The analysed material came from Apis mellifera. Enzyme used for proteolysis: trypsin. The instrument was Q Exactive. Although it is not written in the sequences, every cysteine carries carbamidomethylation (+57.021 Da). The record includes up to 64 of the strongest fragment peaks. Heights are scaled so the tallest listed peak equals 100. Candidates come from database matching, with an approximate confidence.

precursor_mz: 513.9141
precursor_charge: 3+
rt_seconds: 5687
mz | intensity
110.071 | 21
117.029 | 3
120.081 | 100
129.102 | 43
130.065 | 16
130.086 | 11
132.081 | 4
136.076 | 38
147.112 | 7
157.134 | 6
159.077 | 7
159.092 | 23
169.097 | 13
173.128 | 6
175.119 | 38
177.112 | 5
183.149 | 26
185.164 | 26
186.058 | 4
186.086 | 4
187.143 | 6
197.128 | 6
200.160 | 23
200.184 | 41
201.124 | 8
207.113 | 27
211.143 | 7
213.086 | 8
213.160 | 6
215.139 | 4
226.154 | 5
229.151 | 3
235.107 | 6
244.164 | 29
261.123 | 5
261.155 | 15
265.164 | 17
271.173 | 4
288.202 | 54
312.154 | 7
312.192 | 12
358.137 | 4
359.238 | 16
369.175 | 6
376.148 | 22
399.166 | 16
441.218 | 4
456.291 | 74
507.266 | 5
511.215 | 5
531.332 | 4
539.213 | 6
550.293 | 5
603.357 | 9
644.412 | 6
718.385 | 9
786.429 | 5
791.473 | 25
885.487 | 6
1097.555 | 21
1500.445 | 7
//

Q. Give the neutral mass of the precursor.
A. Taking the proton mass 1.00728 off the m/z and then multiplying by 3 gives 1538.720 Da.

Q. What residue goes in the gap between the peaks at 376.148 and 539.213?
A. The spacing comes out at 163.065. That corresponds to tyrosine (Y), residue mass 163.063.

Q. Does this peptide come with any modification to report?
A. No modification to report.

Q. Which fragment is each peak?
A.
175.119 y_1 +R
288.202 y_2 +L
359.238 y_3 +A
456.291 y_4 +P
603.357 y_5 +F
718.385 y_6 +D
213.086 b_2 +DP
376.148 b_3 +Y
539.213 b_4 +Y
271.173 y_2-NH3
358.137 b_3-H2O
511.215 a_4
169.097 internal-PA
261.123 internal-PY
399.166 internal-PWD
120.081 F immonium
136.076 Y immonium
159.092 W immonium

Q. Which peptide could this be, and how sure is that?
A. DPYYPWDFPALR
How sure: very strong, 99%

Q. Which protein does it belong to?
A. NADH dehydrogenase [ubiquinone] 1 beta subcomplex subunit 8, mitochondrial (551660, A0A7M7RA52), residues 102 to 113.

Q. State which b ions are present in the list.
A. b2, b3 and b4.